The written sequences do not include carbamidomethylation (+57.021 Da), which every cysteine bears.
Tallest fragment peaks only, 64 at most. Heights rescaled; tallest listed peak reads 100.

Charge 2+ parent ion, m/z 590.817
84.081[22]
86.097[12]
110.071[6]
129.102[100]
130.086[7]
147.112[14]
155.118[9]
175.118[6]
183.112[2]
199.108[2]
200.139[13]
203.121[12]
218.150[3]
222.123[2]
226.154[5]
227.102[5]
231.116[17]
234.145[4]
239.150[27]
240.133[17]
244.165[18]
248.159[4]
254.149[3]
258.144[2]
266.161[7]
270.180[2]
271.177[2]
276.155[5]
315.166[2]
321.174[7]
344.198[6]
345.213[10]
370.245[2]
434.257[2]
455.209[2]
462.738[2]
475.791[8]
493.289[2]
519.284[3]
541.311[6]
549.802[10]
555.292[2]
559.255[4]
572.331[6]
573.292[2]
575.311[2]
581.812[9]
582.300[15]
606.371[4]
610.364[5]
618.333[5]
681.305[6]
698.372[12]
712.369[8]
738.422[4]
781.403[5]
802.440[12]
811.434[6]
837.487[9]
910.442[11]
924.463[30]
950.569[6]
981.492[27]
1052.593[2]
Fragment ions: 147.112 (y1+) | 244.165 (y2+) | 519.284 (y5+) | 781.403 (y7+) | 910.442 (y8+) | 981.492 (y9+) | 555.292 (y10++) | 200.139 (b2+) | 271.177 (b3+) | 129.102 (y1-H2O+) | 130.086 (y1-NH3+) | 226.154 (y2-H2O+) | 183.112 (b2-NH3+) | 254.149 (b3-NH3+) | 581.812 (p-H2O++) | 582.300 (p-NH3++) | 84.081 (imm K-NH3)
Interpretation: AKAEYVTSSPK (highly likely)
Modifications: none | Molecular formula: C52H85N13O18 | Calculated mass: 1179.6136 Da | Matched intensity: 44% | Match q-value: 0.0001 | Neutral mass: 1179.619 Da | Order not shown by the fragments: Y5-V6, T7-S9
Likely also present: VMIVQHKPTK [z=2] - 231.116 (b2+) | 248.159 (y2+) | 344.198 (b3+) | 345.213 (y3+) | 610.364 (y5+) | 738.422 (y6+) | 837.487 (y7+) | 950.569 (y8+)

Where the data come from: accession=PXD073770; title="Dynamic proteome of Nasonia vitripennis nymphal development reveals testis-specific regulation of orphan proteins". The biological material was derived from Nasonia vitripennis. Proteins were cut into peptides with trypsin. Acquisition was done on Q Exactive HF.